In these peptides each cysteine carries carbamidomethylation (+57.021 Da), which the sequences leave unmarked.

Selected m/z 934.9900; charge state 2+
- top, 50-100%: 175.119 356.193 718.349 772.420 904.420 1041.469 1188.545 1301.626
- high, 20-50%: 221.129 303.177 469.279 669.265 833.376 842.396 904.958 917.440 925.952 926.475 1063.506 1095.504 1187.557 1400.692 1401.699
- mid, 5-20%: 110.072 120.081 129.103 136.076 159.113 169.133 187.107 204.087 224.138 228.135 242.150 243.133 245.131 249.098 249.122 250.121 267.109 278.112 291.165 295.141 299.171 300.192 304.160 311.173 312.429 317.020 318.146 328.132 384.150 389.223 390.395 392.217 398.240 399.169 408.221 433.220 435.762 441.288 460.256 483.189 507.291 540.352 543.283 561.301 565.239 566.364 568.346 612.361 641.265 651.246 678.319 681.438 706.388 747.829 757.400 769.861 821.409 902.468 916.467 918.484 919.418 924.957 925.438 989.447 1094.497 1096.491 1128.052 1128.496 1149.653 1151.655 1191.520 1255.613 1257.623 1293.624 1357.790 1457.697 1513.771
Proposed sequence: (+42.01)-KGQLVLFHADGQTEQR
Posterior probability: 70%
Could also be: K(+42.01)GQLVLFHADGQTEQR, 25%
Neutral mass: 1867.965 Da
Peak labels for the first candidate:
110.072	imm(H)
120.081	imm(F)
175.119	y1
228.135	b2
242.150	int QL
299.171	int GQL
303.177	y2
356.193	b3
398.240	int GQLV
469.279	b4
540.352	a5
568.346	b5
681.438	b6
718.349	y6
757.400	y13++
821.409	y14++
833.376	y7
904.420	y8
926.475	prec-NH3++
1041.469	y9
1188.545	y10
1301.626	y11
1400.692	y12
1401.699	y12 13C
1513.771	y13

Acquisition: Organism(s): Homo sapiens. The enzyme used for digestion was trypsin. How were the ions fragmented? By HCD.